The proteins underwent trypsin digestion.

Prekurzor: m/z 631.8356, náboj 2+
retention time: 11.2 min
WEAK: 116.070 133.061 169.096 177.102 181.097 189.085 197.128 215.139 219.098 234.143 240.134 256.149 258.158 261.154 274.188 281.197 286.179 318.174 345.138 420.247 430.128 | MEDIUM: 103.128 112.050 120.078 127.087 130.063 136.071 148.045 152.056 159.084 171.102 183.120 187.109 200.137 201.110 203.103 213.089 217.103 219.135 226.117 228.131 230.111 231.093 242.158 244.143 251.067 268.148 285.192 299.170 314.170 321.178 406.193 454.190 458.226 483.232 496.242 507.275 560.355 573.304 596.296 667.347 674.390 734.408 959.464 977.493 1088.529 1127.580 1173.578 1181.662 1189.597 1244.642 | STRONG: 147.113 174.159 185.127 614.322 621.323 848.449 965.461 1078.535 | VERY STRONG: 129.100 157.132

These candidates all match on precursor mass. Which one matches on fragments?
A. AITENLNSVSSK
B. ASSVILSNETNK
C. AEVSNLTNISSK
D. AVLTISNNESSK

Answer: A

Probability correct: 0.99
Explained peaks:
147.113  y1
157.132  a2
185.127  b2
234.143  y2
286.179  b3
321.178  y3
420.247  y4
458.226  ITEN internal
507.275  y5
621.323  y6
734.408  y7
848.449  y8
959.464  y9-H2O
977.493  y9
1078.535  y10